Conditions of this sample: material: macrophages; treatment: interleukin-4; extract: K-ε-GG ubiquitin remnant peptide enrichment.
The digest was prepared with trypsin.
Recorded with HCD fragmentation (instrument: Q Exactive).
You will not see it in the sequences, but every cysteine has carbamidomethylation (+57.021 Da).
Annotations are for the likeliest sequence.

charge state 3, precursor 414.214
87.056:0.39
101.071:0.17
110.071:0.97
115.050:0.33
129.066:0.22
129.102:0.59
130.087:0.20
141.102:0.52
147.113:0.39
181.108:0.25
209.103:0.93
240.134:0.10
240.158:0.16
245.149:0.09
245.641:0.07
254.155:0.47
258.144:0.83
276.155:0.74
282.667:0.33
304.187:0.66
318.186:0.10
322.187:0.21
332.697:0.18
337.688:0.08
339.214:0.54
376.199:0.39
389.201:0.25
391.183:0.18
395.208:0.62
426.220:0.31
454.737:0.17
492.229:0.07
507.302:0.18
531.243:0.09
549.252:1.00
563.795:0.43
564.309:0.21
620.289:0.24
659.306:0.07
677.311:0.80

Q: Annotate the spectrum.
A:
m/z 147.113: y1
m/z 276.155: y2
m/z 391.183: y3
m/z 492.229: y4
m/z 549.252: y5
m/z 620.289: y6
m/z 677.311: y7
m/z 209.103: b2
m/z 322.187: b3
m/z 282.667: b4++
m/z 129.102: y1-H2O
m/z 130.087: y1-NH3
m/z 258.144: y2-H2O
m/z 531.243: y5-H2O
m/z 659.306: y7-H2O
m/z 337.688: b6-H2O++
m/z 181.108: a2
m/z 101.071: int. GA-CO
m/z 129.066: int. GA
m/z 110.071: immonium H

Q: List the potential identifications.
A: HALK(+114.04)GAGTDEK
Confidence: 99%
Alternative assignments: none

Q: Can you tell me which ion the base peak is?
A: m/z 549.252 is labelled y5, which refers to the last 5 residues (GTDEK), charge 1+.

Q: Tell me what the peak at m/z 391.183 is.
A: m/z 391.183 is due to y3, that is, the last 3 residues (DEK), charge 1+.